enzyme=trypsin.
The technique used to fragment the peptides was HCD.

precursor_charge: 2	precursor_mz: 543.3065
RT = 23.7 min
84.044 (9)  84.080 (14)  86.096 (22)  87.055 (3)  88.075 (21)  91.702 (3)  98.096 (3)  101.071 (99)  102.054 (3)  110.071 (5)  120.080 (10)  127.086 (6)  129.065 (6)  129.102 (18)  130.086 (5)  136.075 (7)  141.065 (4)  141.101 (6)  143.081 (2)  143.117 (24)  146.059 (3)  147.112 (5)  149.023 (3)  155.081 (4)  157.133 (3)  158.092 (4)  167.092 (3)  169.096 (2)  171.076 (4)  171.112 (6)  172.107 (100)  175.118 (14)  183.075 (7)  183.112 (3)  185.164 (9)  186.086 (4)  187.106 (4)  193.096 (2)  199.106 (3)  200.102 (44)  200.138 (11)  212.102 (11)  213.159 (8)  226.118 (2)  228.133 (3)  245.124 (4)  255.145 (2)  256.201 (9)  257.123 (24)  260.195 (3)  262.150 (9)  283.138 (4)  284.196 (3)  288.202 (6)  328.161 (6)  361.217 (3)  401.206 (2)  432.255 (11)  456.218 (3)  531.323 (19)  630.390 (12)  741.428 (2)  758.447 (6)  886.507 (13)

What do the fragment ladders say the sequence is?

For the precursor at m/z 543.3065 in charge state 2+, the neutral mass is 1084.598 Da.

From a start of water plus a proton (19.018), the y ions read from the C-terminal end:
y1 175.118: +156.100 = R
y2 262.150: +87.032 = S
y3 361.217: +99.067 = V
y4 432.255: +71.038 = A
y5 531.323: +99.068 = V
y6 630.390: +99.067 = V
y7 758.447: +128.057 = Q
y? 886.507: +128.060 = possibly Q, or A + G
From the final y ion to the full peptide (MH+): 199.10 = possibly A + Q

b-ion series, N-terminus onward, starting at 1.007 (a proton):
b1 129.065: +128.058 = A with the terminal +57.02
b2 200.102: +71.037 = A
b3 257.123: +57.021 = G
b4 328.161: +71.038 = A
b5 456.218: +128.057 = Q

Peptide match (+57.02)-AAGAQVVAVSR; calc. mass 1084.599 Da.

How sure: fairly high
What each peak is: 84.044 (imm. Q-17), 101.071 (a1), 129.065 (b1), 143.117 (VA-28 internal), 158.092 (y1-17), 169.096 (VS-18 internal), 171.112 (VA internal), 172.107 (a2), 175.118 (y1), 187.106 (VS internal), 200.102 (b2), 200.138 (QV-28 internal), 228.133 (QV internal), 245.124 (y2-17), 257.123 (b3), 262.150 (y2), 328.161 (b4), 361.217 (y3), 432.255 (y4), 456.218 (b5), 531.323 (y5), 630.390 (y6), 741.428 (y7-17), 758.447 (y7), 886.507 (y9)